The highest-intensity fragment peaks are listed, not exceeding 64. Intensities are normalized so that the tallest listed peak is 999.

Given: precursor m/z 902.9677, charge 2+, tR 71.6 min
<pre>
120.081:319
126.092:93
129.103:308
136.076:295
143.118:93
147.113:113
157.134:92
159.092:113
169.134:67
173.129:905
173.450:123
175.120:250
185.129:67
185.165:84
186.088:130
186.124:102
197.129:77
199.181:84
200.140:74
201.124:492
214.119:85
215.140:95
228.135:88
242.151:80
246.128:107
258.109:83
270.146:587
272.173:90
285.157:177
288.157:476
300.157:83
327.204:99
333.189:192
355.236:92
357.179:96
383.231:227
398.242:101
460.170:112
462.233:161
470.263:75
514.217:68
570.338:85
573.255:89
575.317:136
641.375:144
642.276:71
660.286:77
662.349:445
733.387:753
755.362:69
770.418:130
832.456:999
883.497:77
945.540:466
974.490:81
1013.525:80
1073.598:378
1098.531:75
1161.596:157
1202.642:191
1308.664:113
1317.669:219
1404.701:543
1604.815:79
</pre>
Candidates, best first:
  SISISDEQIVASLESAR (confidence 99%)
Molecular formula: C75H129N21O30; Calculated mass: 1803.9214 Da; Matched intensity: 63%; Bond coverage: 14 of 16; Precursor neutral mass: 1803.921 Da; Order taken from the database: S1-I2, S15-A16
Explained peaks: 173.129 (a2); 175.120 (y1); 201.124 (b2); 242.151 (int QI); 258.109 (int EQ); 270.146 (b3-H2O); 288.157 (b3); 333.189 (y3); 383.231 (b4-H2O); 460.170 (int SDEQ); 462.233 (y4); 470.263 (b5-H2O); 575.317 (y5); 662.349 (y6); 733.387 (y7); 832.456 (y8); 945.540 (y9); 1073.598 (y10); 1202.642 (y11); 1317.669 (y12); 1404.701 (y13); 1604.815 (y15)

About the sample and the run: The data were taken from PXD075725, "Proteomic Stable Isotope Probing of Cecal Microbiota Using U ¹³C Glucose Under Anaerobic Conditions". Sample details: organism: mouse cecal microbiota; treatment: 100% U-13C glucose labelling; medium: deoxygenated M9 medium with 0.3 g/L sodium thioglycolate; setting: anaerobic incubation. Digestion was done with trypsin. Recorded with HCD fragmentation (instrument: Orbitrap Fusion Lumos).